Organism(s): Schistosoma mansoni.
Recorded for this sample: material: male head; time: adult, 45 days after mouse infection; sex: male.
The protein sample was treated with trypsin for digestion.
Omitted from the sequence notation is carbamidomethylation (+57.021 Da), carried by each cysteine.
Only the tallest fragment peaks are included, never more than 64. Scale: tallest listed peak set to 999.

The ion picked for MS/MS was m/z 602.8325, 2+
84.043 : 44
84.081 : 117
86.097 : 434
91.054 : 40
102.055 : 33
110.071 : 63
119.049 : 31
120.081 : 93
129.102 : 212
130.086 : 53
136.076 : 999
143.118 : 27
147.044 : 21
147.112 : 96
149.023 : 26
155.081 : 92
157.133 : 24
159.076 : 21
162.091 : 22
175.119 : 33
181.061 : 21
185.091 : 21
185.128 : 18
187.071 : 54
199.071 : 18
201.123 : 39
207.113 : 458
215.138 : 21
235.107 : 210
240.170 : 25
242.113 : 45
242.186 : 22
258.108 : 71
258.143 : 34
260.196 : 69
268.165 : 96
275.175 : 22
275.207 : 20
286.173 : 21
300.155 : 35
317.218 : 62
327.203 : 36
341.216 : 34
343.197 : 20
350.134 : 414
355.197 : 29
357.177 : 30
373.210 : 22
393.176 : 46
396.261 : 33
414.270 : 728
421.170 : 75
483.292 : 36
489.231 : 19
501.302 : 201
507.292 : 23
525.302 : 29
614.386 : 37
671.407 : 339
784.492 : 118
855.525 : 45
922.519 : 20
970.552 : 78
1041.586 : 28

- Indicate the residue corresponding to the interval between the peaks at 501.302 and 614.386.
  A residue mass of 113.084, that of leucine or isoleucine (L/I), matches the observed gap of 113.084.

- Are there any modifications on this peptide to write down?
  None.

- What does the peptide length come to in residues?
  It has 12 residues.

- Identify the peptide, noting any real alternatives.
  * YADAIGLSPGLK: 99%

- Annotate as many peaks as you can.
  136.076 [Y immonium], 414.270 [y4], 207.113 [a2], 86.097 [L/I immonium], 350.134 [b3], 671.407 [y7], 129.102 [y1-H2O], 235.107 [b2], 501.302 [y5], 784.492 [y8], 84.081 [K-NH3 immonium], 268.165 [internal PGL], 147.112 [y1], 155.081 [internal PG], 970.552 [y10], 421.170 [b4], 258.108 [internal ADA], 260.196 [y2], 317.218 [y3], 187.071 [internal AD], 130.086 [y1-NH3], 393.176 [a4], 242.113 [internal SPG], 855.525 [y9], 201.123 [internal LS], 614.386 [y6], 483.292 [y5-H2O], 327.203 [y7-H2O^2+], 300.155 [internal DAI], 258.143 [internal GLS], 396.261 [y4-H2O], 357.177 [internal DAIG], 355.197 [internal GLSP], 1041.586 [y11], 157.133 [internal AI-CO], 242.186 [y2-H2O], 185.091 [internal SP], 159.076 [internal AD-CO], 185.128 [internal AI]

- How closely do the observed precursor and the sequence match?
  Error +0.4 ppm vs. calculated m/z 602.8322.

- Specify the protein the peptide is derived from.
  Glutamate dehydrogenase (G4LYZ1), residues 264 to 275.

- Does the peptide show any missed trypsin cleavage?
  No.